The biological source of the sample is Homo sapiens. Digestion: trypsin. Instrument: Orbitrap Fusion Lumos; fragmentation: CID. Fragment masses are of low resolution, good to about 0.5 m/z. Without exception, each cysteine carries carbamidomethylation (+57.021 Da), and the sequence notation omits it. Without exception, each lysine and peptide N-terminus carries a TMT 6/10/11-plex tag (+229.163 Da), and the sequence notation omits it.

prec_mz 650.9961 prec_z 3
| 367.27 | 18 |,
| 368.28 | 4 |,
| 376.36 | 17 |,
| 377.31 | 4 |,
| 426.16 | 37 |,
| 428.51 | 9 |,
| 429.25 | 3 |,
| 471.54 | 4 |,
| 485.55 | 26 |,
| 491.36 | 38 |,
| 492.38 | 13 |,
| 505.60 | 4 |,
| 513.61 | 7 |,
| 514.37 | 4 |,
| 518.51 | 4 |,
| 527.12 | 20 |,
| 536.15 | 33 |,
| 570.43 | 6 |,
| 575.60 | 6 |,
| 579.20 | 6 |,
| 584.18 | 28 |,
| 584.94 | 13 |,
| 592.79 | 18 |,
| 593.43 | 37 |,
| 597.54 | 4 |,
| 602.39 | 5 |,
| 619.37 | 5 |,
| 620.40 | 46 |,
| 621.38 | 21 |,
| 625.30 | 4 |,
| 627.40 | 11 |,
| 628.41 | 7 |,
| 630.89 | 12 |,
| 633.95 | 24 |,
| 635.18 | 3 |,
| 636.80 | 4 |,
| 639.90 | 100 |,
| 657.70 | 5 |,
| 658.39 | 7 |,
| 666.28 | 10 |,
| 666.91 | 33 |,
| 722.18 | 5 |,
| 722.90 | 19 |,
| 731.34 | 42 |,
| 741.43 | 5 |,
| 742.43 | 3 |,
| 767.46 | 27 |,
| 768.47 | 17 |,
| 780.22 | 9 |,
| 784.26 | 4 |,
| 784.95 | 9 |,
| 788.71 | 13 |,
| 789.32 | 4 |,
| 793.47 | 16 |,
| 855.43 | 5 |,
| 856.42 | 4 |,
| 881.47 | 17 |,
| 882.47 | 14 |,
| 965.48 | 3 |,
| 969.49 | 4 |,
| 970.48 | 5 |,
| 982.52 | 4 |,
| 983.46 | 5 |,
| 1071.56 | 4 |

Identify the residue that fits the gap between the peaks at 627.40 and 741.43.
Observed difference: 114.03. Matching residue: asparagine (N). Residue mass: 114.04.

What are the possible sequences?
HPYNNNTNFEDK
P(correct): 99%

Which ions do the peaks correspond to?
376.36 y1 +K
491.36 y2 +D
620.40 y3 +E
767.46 y4 +F
881.47 y5 +N
982.52 y6 +T
367.27 b1 +H
627.40 b3 +PY
741.43 b4 +N
855.43 b5 +N
428.51 b5^2
969.49 b6 +N
485.55 b6^2
536.15 b7^2 +T
592.79 b8^2 +N
666.28 b9^2 +F
731.34 b10^2 +E
788.71 b11^2 +D
602.39 y3-18
965.48 y6-17
368.28 b1 isotope
377.31 y1 isotope
492.38 y2 isotope
621.38 y3 isotope
768.47 y4 isotope

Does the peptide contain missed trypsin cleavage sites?
Count: 0.